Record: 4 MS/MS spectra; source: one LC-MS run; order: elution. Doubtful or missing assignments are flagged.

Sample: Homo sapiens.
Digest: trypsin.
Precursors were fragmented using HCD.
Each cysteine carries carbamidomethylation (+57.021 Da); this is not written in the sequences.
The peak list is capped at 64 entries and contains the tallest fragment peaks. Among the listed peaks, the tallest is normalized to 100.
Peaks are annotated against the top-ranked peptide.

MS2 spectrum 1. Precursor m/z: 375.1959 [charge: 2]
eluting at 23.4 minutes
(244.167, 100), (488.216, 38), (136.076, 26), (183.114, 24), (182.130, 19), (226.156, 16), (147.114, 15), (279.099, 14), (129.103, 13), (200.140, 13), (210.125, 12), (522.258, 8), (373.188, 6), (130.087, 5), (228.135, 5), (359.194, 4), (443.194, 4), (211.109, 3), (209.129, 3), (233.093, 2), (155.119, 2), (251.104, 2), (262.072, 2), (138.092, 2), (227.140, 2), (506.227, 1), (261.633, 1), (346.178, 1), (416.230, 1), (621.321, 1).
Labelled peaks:
- y1 +K, 147.114
- y2 +P, 244.167
- y3 +D, 359.194
- y4 +Y, 522.258
- y4^2, 261.633
- y5 +V, 621.321
- b2 +QV, 228.135
- b4 +YD, 506.227
- y1-H2O, 129.103
- y1-NH3, 130.087
- y2-H2O, 226.156
- y2-NH3, 227.140
- b2-H2O, 210.125
- b2-NH3, 211.109
- b3-H2O, 373.188
- b4-H2O, 488.216
- a2, 200.140
- internal-YD-CO, 251.104
- internal-YD, 279.099
- immonium Y, 136.076
Rank 1: QVYDPK, 99%

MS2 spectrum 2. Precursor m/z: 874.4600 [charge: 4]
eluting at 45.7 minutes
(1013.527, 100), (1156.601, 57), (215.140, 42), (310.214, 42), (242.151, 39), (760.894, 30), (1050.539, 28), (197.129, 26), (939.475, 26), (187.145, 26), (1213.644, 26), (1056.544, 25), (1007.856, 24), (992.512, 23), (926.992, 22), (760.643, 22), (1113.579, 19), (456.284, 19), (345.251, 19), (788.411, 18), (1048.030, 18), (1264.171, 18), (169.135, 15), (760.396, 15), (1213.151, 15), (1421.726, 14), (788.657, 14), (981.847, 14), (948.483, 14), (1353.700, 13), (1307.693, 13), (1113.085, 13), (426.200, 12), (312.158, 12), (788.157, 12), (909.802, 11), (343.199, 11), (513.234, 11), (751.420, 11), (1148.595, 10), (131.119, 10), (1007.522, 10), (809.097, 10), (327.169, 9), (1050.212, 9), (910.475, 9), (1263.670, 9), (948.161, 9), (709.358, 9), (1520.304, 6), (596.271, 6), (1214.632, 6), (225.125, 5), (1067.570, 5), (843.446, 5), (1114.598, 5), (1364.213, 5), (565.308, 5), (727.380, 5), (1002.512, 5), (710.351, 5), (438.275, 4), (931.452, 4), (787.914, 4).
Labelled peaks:
- y5, 565.308
- y7 +SV, 751.420
- y9 +GM, 939.475
- y10 +K, 1067.570
- y13 +ASQ, 1353.700
- y18^2, 926.992
- y19^2 +M, 992.512
- y20^2 +Q, 1056.544
- y21^2 +L, 1113.085
- y22^2 +S, 1156.601
- y23^2 +I, 1213.151
- y23^3, 809.097
- y24^2 +T, 1263.670
- y26^2 +NS, 1364.213
- y26^3, 909.802
- y27^2 +D, 1421.726
- y29^3 +PV, 1013.527
- b2 +LT, 215.140
- b4 +LQ, 456.284
- b30^3, 1050.539
- y20-NH3^2, 1048.030
- b2-H2O, 197.129
- b3-H2O, 310.214
- b4-H2O, 438.275
- a2, 187.145
- internal-LQ, 242.151
- internal-PVD, 312.158
- internal-TLQ, 343.199
- internal-PVDN, 426.200
- internal-PVDNS, 513.234
- y21^2 iso1, 1113.579
- y23^2 iso1, 1213.644
- y24^2 iso1, 1264.171
Rank 1: LTLQPVDNSTISLQMGTNKVASQKGMSVYGLGR isolated at M+1, 80%; else LTLQPVDN(+0.98)STISLQMGTNKVASQKGMSVYGLGR, 10%
Either deamidation, or the instrument picked a heavier isotope.

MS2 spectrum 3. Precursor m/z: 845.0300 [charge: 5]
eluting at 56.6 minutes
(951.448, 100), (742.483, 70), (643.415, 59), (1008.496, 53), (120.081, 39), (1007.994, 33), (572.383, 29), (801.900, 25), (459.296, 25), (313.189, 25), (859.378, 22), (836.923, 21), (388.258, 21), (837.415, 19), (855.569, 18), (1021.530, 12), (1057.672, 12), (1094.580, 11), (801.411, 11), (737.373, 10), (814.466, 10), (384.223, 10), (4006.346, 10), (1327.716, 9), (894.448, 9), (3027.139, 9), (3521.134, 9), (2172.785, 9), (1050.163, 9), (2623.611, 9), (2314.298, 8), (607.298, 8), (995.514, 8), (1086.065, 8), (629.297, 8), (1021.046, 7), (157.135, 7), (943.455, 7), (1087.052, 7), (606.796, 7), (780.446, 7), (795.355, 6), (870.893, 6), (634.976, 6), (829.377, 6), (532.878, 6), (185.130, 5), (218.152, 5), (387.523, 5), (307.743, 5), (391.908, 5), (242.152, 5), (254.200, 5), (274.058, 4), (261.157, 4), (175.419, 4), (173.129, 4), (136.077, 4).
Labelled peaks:
- y2 +AK, 218.152
- y4 +GL, 388.258
- y5 +A, 459.296
- y6 +L, 572.383
- y7 +A, 643.415
- y8 +V, 742.483
- y9 +L, 855.569
- y11 +TT, 1057.672
- b2 +AI, 185.130
- b3 +Q, 313.189
- b4 +A, 384.223
- b11^2, 606.796
- b14^2 +IFE, 801.411
- b15^2 +A, 836.923
- b17^2 +ND, 951.448
- b18^2 +L, 1007.994
- y16-NH3^2, 814.466
- y20-H2O^2, 1021.530
- b9-NH3, 943.455
- a2, 157.135
- internal-IQ, 242.152
- immonium F, 120.081
- immonium Y, 136.077
- b11^2 iso1, 607.298
- b18^2 iso1, 1008.496
Rank 1: AIQAYGMKPHDIFEANDLFEN(+0.98)GNMTQVQTTLVALAGLAK, 45%; else AIQAYGMKPHDIFEANDLFENGNMTQVQTTLVALAGLAK isolated at M+1, 25%; else AIQAYGMKPHDIFEANDLFENGN(+0.98)MTQVQTTLVALAGLAK, 10%; else AIQAYGMKPHDIFEANDLFENGNMTQ(+0.98)VQTTLVALAGLAK, 5%

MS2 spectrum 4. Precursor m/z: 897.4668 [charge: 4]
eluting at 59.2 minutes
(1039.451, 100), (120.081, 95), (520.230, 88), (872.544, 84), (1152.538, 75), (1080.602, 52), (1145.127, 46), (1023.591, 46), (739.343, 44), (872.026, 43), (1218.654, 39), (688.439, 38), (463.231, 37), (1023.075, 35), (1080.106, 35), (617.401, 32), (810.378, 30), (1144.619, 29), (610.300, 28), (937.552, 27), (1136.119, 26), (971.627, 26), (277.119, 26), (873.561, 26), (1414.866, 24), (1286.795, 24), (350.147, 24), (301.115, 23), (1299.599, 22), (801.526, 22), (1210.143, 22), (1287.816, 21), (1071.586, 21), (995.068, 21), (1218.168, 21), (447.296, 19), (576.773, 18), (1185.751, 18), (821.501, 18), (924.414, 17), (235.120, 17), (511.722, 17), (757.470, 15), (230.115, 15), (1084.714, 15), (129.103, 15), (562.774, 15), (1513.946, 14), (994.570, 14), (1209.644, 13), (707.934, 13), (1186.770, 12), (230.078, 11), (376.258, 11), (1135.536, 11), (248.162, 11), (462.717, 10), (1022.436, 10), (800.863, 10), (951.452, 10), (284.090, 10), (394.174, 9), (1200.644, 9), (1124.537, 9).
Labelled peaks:
- y2 +TK, 248.162
- y3 +K, 376.258
- y4 +A, 447.296
- y6 +GL, 617.401
- y7 +A, 688.439
- y8 +L, 801.526
- y10 +VA, 971.627
- y11 +L, 1084.714
- y12 +T, 1185.751
- y13 +T, 1286.795
- y14 +Q, 1414.866
- y14^2, 707.934
- y15 +V, 1513.946
- y15^2, 757.470
- y16^2 +Q, 821.501
- y17^2 +T, 872.026
- y18^2 +M, 937.552
- y19^2 +N, 994.570
- y20^2 +G, 1023.075
- y21^2 +N, 1080.106
- y22^2 +E, 1144.619
- y23^2 +F, 1218.168
- b2 +PH, 235.120
- b3 +D, 350.147
- b4 +I, 463.231
- b5 +F, 610.300
- b6 +E, 739.343
- b7 +A, 810.378
- b8 +N, 924.414
- b8^2, 462.717
- b9 +D, 1039.451
- b9^2, 520.230
- b10 +L, 1152.538
- b10^2, 576.773
- b11 +F, 1299.599
- y1-H2O, 129.103
- y21-NH3^2, 1071.586
- y22-NH3^2, 1136.119
- y23-NH3^2, 1209.644
- b9-NH3, 1022.436
- b9-NH3^2, 511.722
- a10, 1124.537
- internal-ND, 230.078
- internal-TQ, 230.115
- internal-FE, 277.119
- internal-AND, 301.115
- immonium F, 120.081
- y19^2 iso1, 995.068
- y21^2 iso1, 1080.602
- y22^2 iso1, 1145.127
- y23-NH3^2 iso1, 1210.143
Rank 1: PHDIFEANDLFENGNMTQVQTTLVALAGLAKTK, 99%